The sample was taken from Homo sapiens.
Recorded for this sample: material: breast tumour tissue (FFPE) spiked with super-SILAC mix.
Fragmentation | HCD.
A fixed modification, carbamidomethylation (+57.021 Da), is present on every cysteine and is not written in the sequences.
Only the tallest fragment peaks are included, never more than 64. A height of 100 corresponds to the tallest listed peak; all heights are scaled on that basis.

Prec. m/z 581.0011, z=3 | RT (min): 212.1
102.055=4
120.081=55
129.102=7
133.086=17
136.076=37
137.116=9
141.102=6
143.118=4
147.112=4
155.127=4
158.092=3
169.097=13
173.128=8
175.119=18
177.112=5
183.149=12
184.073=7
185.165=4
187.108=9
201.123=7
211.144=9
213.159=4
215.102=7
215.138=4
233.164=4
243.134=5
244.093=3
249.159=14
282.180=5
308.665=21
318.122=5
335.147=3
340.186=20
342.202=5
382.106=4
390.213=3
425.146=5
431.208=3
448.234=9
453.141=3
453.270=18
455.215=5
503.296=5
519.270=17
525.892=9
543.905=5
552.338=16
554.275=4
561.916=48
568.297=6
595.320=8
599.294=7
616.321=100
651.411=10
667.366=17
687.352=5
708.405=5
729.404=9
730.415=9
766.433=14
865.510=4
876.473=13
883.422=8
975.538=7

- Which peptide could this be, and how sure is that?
  VDPIELVVFLPALCR, 99%

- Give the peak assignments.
  175.12 [y1], 335.15 [y2], 448.23 [y3], 519.27 [y4], 616.32 [y5], 308.67 [y5^2], 729.40 [y6], 876.47 [y7], 975.54 [y8], 215.10 [b2], 554.28 [b5], 667.37 [b6], 766.43 [b7], 865.51 [b8], 158.09 [y1-NH3], 318.12 [y2-NH3], 431.21 [y3-NH3], 599.29 [y5-NH3], 187.11 [a2], 141.10 [int PA-CO], 169.10 [int PA], 183.15 [int PI-CO], 185.17 [int LV-CO], 211.14 [int PI], 213.16 [int LV], 215.14 [int IE-CO], 243.13 [int IE], 282.18 [int LPA], 340.19 [int PIE], 342.20 [int ELV], 453.27 [int PIEL], 455.22 [int DPIE], 552.34 [int PIELV], 651.41 [int PIELVV], 102.06 [immonium E], 120.08 [immonium F]

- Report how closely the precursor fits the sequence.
  Error +9.8 ppm vs. calculated m/z 580.9954.

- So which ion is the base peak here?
  The signal at m/z 616.321 is annotated y5: the last 5 residues (PALCR), charge 1+.

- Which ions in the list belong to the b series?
  b2, b5, b6, b7 and b8.

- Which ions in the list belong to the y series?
  y1, y2, y3, y4, y5, y6, y7 and y8.